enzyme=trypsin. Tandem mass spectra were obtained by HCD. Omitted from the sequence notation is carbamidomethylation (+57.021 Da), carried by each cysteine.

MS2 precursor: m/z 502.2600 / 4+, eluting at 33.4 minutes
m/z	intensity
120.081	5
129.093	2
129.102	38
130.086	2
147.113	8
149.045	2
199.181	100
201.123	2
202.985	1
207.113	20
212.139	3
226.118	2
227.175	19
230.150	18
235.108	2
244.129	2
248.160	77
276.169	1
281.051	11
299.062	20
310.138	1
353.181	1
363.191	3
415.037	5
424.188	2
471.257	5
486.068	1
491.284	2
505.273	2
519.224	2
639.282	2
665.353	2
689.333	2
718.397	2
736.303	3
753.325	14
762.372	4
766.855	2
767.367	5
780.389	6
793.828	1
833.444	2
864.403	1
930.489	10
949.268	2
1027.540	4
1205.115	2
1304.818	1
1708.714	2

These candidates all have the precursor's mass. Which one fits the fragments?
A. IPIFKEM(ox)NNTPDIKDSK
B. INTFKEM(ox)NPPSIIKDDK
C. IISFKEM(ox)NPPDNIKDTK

Answer: C

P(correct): 99%
Ion assignments:
199.181,a2
248.160,y2
129.102,y1-H2O
207.113,int. SF-CO
227.175,b2
230.150,y2-H2O
930.489,y8
147.113,y1
471.257,int. DNIK
120.081,immonium F
1027.540,y9
363.191,y3
833.444,y7
491.284,y4
130.086,y1-NH3
235.108,int. SF
519.224,int. KEM(ox)N
201.123,int. IS
244.129,int. KD
505.273,y9-H2O^2
276.169,int. FK
310.138,int. PPD